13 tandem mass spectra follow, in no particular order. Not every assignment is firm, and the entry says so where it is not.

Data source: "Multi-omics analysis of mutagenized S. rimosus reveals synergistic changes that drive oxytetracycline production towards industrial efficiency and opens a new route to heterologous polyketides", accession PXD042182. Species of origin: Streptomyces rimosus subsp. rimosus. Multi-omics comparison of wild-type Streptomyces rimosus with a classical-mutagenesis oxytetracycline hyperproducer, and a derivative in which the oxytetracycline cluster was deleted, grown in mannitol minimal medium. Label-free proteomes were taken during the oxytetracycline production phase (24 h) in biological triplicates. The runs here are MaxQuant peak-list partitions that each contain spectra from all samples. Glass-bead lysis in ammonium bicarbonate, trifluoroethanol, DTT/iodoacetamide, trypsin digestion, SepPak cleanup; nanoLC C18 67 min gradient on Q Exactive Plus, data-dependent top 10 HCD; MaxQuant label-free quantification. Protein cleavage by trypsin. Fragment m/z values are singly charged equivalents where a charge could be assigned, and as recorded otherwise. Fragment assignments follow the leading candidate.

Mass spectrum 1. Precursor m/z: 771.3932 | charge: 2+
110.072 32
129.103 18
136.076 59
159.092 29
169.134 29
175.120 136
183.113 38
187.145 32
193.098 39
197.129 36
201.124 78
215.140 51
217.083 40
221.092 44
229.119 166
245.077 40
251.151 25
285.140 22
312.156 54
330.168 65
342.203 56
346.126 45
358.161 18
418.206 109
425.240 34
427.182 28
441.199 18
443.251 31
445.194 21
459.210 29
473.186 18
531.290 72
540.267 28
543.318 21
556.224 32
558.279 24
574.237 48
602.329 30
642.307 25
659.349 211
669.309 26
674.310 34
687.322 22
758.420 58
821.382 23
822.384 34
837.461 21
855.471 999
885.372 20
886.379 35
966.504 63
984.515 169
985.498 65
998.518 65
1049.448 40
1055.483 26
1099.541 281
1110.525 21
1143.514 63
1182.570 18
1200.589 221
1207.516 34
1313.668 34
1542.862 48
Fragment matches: {"int PV-CO": 169.134, "y1": 175.120, "int LT-CO": 187.145, "int PV": 197.129, "a2": 201.124, "int LT": 215.140, "int TD": 217.083, "b2": 229.119, "int DE": 245.077, "int DLT-H2O": 312.156, "int DLT": 330.168, "b3": 342.203, "int TDE": 346.126, "y4": 418.206, "b4-H2O": 425.240, "int DEPV": 441.199, "b4": 443.251, "int DLTD": 445.194, "int LTDE": 459.210, "y5": 531.290, "b5-H2O": 540.267, "b5": 558.279, "y6": 602.329, "y7": 659.349, "b6-H2O": 669.309, "b6": 687.322, "y8": 758.420, "y9-H2O": 837.461, "y9": 855.471, "y10-H2O": 966.504, "y10": 984.515, "y11": 1099.541, "y12-H2O": 1182.570, "y12": 1200.589, "y13": 1313.668}
Sequences that fit:
1) LDLTDEPVGAIGADR: 99%
Modified residues: none; Molecular formula: C65H108N18O25; Share of listed intensity explained: 77%; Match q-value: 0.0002

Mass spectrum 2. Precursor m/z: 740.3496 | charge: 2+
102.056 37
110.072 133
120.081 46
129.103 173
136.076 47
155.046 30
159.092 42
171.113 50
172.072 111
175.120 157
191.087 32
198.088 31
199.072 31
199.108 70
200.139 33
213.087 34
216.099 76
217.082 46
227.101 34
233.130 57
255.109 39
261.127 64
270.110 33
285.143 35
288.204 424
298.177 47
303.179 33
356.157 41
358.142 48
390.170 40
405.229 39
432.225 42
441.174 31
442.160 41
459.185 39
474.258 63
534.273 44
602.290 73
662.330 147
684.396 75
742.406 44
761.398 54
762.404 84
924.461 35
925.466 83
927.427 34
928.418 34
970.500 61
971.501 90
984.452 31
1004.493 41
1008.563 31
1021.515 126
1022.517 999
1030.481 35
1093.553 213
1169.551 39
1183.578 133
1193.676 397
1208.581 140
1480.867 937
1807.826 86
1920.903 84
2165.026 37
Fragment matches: {"immonium E": 102.056, "immonium Y": 136.076, "b2-NH3": 155.046, "b2": 172.072, "y1": 175.120, "b3-H2O": 255.109, "y3": 405.229, "b5-H2O": 441.174, "b5-NH3": 442.160, "b5": 459.185, "y4": 534.273, "y5": 662.330, "y6": 761.398, "y7": 924.461, "b9-H2O": 928.418, "y8-NH3": 1004.493, "y8": 1021.515}
Sequences that fit:
1) GNTDAPYVQEMVR: 99%
Modified residues: none; Molecular formula: C62H98N18O22S; Share of listed intensity explained: 16%; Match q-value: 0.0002

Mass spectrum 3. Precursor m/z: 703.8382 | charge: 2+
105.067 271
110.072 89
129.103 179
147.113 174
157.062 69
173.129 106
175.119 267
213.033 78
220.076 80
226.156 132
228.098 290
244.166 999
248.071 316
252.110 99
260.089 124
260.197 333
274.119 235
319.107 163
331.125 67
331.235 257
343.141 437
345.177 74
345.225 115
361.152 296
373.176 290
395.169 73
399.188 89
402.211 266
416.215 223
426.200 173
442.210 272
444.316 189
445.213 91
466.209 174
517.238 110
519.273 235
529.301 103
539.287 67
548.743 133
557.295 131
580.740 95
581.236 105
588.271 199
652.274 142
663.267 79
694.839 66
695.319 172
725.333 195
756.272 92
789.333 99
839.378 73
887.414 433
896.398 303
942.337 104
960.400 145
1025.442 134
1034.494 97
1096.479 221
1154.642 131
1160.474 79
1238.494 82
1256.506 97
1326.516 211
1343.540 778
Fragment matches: {"y1": 175.119, "b3": 373.176, "y5": 519.273, "parent-H2O++": 694.839, "parent-NH3++": 695.319, "y10": 1034.494}
Sequences that fit:
1) RTDLTDADAAAMR: 90%
Modified residues: none; Molecular formula: C55H95N19O22S; Share of listed intensity explained: 9%; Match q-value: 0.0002

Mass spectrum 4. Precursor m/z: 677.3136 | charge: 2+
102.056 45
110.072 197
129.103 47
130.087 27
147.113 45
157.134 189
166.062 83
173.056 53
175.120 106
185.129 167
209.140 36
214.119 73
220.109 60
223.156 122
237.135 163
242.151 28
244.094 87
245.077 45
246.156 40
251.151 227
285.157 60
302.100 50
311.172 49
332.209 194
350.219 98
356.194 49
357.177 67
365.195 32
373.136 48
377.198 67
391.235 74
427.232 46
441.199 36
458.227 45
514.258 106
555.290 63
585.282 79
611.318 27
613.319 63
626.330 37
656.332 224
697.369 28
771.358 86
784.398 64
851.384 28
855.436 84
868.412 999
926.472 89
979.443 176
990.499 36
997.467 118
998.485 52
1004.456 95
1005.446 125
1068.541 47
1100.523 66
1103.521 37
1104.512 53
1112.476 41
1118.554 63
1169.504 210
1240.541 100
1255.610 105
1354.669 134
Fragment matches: {"immonium E": 102.056, "immonium H": 110.072, "a2": 157.134, "int GD": 173.056, "y1": 175.120, "b2": 185.129, "b3": 242.151, "int AGD": 244.094, "int DE": 245.077, "y2": 246.156, "int GDE": 302.100, "b4": 357.177, "int AGDE": 373.136, "y3": 377.198, "y4": 514.258, "y6": 656.332, "y7": 771.358, "y8-NH3": 851.384, "y8": 868.412, "y9-H2O": 979.443, "y10": 1112.476, "y11": 1169.504, "y12": 1240.541}
Sequences that fit:
1) LAGDEPDAAHMAR: 99%
Modified residues: none; Molecular formula: C55H88N18O20S; Share of listed intensity explained: 51%; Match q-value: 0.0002

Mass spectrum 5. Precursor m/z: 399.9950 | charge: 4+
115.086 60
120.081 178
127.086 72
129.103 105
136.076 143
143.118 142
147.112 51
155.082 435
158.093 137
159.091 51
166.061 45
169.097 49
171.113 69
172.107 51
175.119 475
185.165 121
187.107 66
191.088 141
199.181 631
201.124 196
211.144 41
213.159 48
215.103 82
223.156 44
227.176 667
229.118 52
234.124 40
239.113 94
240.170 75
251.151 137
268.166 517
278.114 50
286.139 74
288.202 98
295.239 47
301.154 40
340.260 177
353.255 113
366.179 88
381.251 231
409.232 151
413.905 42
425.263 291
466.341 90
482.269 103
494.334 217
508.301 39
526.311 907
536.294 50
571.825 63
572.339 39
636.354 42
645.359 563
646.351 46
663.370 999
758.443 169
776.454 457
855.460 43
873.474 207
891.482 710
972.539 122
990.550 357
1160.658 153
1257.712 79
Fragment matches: {"int PG-CO": 127.086, "int GL-CO": 143.118, "int PG": 155.082, "y1-NH3": 158.093, "int GL": 171.113, "y1": 175.119, "int LV-CO": 185.165, "int VD-CO": 187.107, "a2": 199.181, "int DL-CO": 201.124, "int LP": 211.144, "int LV": 213.159, "int VD": 215.103, "int LH-CO": 223.156, "b2": 227.176, "int DL": 229.118, "int HT": 239.113, "int LH": 251.151, "int LPG": 268.166, "y2": 288.202, "b3": 340.260, "int DLH": 366.179, "int LLPG": 381.251, "y3": 425.263, "a5": 466.341, "b5": 494.334, "y4-H2O": 508.301, "y4": 526.311, "y10-H2O++": 571.825, "y5-H2O": 645.359, "y5": 663.370, "y6-H2O": 758.443, "y6": 776.454, "y7-H2O": 873.474, "y7": 891.482, "y8-H2O": 972.539, "y8": 990.550, "y10": 1160.658, "y11": 1257.712}
Sequences that fit:
1) ILLPGLVDLHTHLR: 99%
Modified residues: none; Molecular formula: C74H125N21O18; Share of listed intensity explained: 85%; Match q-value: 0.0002

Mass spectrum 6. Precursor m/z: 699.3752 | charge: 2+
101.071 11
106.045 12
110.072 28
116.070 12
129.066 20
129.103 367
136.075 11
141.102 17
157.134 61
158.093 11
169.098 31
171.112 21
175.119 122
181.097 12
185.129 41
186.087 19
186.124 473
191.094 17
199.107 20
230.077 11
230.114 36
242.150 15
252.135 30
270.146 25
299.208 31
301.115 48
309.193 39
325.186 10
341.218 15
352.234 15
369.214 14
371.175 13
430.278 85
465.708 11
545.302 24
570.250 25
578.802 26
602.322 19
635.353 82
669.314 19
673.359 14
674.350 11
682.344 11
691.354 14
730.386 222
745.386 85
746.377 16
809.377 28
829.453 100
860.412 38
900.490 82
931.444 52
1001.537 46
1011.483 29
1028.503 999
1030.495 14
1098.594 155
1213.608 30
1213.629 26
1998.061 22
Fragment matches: {"int PA-CO": 141.102, "a2": 157.134, "y1-NH3": 158.093, "int PA": 169.098, "int LG": 171.112, "y1": 175.119, "b2": 185.129, "int GK": 186.124, "b3": 242.150, "int LGK": 299.208, "b4-H2O": 352.234, "y4": 430.278, "y5": 545.302, "y11++": 578.802, "b7-H2O": 635.353, "y6": 674.350, "y7": 745.386, "y8": 860.412, "y9": 931.444, "y10-NH3": 1011.483, "y10": 1028.503, "y12": 1213.608}
Sequences that fit:
1) ALGKPADAEDAIAR: 99%
Modified residues: none; Molecular formula: C59H100N18O21; Share of listed intensity explained: 59%; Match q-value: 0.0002

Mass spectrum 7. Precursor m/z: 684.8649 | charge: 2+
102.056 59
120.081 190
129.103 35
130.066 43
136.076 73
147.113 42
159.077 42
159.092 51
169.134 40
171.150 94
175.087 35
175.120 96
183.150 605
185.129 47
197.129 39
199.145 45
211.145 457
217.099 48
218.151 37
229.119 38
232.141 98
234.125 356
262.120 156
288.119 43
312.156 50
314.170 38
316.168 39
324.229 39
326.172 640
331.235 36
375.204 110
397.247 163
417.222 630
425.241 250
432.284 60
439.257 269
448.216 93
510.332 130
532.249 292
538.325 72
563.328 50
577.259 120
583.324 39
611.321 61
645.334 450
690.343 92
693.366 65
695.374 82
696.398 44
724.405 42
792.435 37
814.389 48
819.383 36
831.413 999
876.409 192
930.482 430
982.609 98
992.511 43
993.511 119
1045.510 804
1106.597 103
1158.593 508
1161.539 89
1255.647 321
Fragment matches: {"immonium W": 159.092, "y1": 175.120, "a2": 183.150, "b2": 211.145, "int LD": 229.119, "y2": 232.141, "b3": 324.229, "int PLD": 326.172, "y4": 417.222, "int PLDV": 425.241, "b4": 439.257, "a5": 510.332, "y5": 532.249, "b5": 538.325, "int PLDVW": 611.321, "y6": 645.334, "b6": 724.405, "y7-NH3": 814.389, "y7": 831.413, "y8": 930.482, "y9": 1045.510, "y10": 1158.593, "y11": 1255.647}
Sequences that fit:
1) LPLDVWLDGQGR: 99%
Modified residues: none; Molecular formula: C62H97N17O18; Share of listed intensity explained: 69%; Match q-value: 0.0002

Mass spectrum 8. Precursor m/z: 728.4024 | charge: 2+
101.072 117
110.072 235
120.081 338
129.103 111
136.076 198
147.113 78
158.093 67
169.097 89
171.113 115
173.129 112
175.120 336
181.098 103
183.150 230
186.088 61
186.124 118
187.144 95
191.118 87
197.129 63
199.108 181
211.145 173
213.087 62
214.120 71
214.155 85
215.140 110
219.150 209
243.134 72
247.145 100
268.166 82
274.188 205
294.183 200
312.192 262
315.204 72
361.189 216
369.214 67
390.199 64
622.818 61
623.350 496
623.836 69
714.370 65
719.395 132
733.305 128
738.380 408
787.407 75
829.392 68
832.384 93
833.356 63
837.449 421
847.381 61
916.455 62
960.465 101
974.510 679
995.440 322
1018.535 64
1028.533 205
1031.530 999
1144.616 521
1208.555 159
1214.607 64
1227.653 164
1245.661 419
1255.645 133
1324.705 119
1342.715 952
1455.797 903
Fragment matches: {"immonium H": 110.072, "immonium Y": 136.076, "y1-NH3": 158.093, "int LG": 171.113, "y1": 175.120, "int PT-H2O": 181.098, "a2": 183.150, "int TL-CO": 187.144, "int TL-H2O": 197.129, "int PT": 199.108, "b2": 211.145, "int TL": 215.140, "b3-H2O": 294.183, "b3": 312.192, "int PTLG": 369.214, "y5": 623.350, "parent-H2O++": 719.395, "y6": 738.380, "y7": 837.449, "y8": 974.510, "y9": 1031.530, "y10": 1144.616, "y11-H2O": 1227.653, "y11": 1245.661, "y12-H2O": 1324.705, "y12": 1342.715, "parent": 1455.797}
Sequences that fit:
1) LPTLGHVDYATLR: 99%
Modified residues: none; Molecular formula: C66H106N18O19; Share of listed intensity explained: 68%; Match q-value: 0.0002

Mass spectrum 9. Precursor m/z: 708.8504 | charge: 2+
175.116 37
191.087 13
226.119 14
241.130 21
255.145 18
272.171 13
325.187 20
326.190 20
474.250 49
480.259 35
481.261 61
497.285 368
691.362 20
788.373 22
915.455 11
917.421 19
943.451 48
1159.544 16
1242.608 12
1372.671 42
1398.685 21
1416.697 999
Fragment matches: {"b2-NH3": 241.130, "y4": 474.250, "y7": 788.373, "a8": 915.455, "y8": 917.421, "b8": 943.451, "y10": 1159.544, "parent": 1416.697}
Sequences that fit:
1) TRLEEGQEPMAR: 90%
Modified residues: none; Molecular formula: C57H97N19O21S; Share of listed intensity explained: 63%; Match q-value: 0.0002

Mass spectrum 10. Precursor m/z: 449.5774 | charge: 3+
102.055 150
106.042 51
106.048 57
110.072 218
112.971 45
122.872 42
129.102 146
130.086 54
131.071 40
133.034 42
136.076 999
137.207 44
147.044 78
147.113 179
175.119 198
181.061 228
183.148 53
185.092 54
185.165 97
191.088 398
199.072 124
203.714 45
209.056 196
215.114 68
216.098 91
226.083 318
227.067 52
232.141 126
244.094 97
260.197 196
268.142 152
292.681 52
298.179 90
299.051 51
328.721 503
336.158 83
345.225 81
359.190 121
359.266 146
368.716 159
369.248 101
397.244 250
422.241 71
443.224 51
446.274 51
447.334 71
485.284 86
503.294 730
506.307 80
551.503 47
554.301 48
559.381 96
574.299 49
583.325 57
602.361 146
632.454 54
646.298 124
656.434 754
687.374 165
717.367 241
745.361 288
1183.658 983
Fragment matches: {"immonium Y": 136.076, "y1": 175.119, "y2-NH3": 215.114, "y2": 232.141, "y6-H2O++": 292.681, "y3": 345.225, "y4": 446.274, "y5-H2O": 485.284, "y5": 503.294, "y10++": 506.307, "y12-H2O++": 583.325, "y6": 602.361, "b6": 646.298, "a7": 717.367, "b7": 745.361, "y12": 1183.658}
Sequences that fit:
1) YGDRPGVVGTLGR: 99%
Modified residues: none; Molecular formula: C58H95N19O18; Share of listed intensity explained: 41%; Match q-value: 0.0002

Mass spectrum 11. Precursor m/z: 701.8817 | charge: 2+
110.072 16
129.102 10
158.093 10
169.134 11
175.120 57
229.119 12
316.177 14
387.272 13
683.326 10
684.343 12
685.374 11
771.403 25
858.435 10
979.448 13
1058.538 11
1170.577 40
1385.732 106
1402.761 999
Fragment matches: {"y1-NH3": 158.093, "y1": 175.120, "b11": 1058.538, "parent": 1402.761}
Sequences that fit:
1) RGGGPYNTALALGR: 60%

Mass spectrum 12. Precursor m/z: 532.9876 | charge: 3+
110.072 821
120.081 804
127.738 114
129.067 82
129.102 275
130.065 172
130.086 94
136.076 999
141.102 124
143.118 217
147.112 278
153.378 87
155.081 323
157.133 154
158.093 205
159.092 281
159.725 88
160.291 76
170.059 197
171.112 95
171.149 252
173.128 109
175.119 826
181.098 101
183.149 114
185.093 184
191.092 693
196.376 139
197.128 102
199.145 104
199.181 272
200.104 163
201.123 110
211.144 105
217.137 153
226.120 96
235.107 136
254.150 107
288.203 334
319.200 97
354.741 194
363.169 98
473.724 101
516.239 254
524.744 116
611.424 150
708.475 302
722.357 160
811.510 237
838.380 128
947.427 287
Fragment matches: {"immonium Y": 136.076, "y1-NH3": 158.093, "a2": 171.149, "y1": 175.119, "b2": 199.145, "int AAG": 200.104, "y2": 288.203, "y6++": 354.741, "int AGAY": 363.169, "y5": 611.424, "y6": 708.475}
Sequences that fit:
1) VVLAAGAYGSPPILLR: 90%
Modified residues: none; Molecular formula: C75H125N19O19; Share of listed intensity explained: 31%; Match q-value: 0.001

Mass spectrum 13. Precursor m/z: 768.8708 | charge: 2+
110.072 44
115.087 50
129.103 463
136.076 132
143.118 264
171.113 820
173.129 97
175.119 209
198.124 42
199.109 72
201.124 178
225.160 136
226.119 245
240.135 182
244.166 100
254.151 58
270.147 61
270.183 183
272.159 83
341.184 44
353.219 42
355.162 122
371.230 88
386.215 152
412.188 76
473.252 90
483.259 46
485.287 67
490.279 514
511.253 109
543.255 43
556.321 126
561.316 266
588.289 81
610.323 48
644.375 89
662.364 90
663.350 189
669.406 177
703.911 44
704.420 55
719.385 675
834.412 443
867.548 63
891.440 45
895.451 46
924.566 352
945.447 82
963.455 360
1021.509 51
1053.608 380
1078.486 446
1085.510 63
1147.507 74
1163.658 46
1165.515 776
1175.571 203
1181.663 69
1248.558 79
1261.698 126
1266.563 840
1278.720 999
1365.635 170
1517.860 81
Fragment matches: {"a2": 143.118, "b2": 171.113, "int VT-CO": 173.129, "y1": 175.119, "int VT": 201.124, "int APA": 240.135, "int AVT-H2O": 254.151, "int TAP": 270.147, "b3": 270.183, "int AVT": 272.159, "int TAPA": 341.184, "b4-H2O": 353.219, "b4": 371.230, "y4-NH3": 473.252, "y4": 490.279, "y5": 561.316, "y6": 662.364, "y7": 719.385, "y8": 834.412, "y9-H2O": 945.447, "y9": 963.455, "y10": 1078.486, "y11-H2O": 1147.507, "y11": 1165.515, "y12-H2O": 1248.558, "y12": 1266.563, "y13": 1365.635}
Sequences that fit:
1) VAVTSDEDGTAPAFR with an M+1 precursor: 90%
Modified residues: none; Molecular formula: C65H102N18O25; Share of listed intensity explained: 58%